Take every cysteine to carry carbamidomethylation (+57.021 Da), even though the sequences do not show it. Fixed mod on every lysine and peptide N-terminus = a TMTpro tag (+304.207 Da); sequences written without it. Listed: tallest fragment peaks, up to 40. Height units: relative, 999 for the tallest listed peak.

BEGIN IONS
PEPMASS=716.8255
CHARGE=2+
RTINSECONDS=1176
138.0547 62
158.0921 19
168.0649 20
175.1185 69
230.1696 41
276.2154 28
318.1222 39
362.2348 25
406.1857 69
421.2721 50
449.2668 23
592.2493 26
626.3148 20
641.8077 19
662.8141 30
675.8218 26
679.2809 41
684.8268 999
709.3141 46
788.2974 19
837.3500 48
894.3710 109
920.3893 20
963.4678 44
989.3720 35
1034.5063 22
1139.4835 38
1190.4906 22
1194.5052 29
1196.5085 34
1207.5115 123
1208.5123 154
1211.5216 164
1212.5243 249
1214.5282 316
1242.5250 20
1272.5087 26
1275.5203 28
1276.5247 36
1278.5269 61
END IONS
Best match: GSM[+15.9949]GTSGEACR
Probability: 90%
PTMs: oxidation on M3
Formula: C48[13C]7H94N16[15N]2O22S2
Calculated mass: 1431.6407 Da
Precursor mass error: -3.0 ppm
Cleavages seen: 7 of 10
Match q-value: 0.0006
Protein: Basement membrane-specific heparan sulfate proteoglycan core protein (HSPG2, P98160)
Position in protein: 883-893
Protein's organism: Homo sapiens
Order not shown by the fragments: G4-T5, G7-E8, A9-C10
Fragment assignments:
mz,ion
158.0921,y1-NH3+
175.1185,y1+
318.1222,y2-NH3+
362.2348,b1+
406.1857,y3+
421.2721,a2+
449.2668,b2+
592.2493,y5+
679.2809,y6+
684.8268,prec-CH4SO++
837.3500,y8+
920.3893,y9-CH4SO+
963.4678,b8-CH4SO+
1034.5063,b9-CH4SO+

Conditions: Species: Homo sapiens. Protein digestion was performed with trypsin. Instrument: Orbitrap Exploris 480, HCD.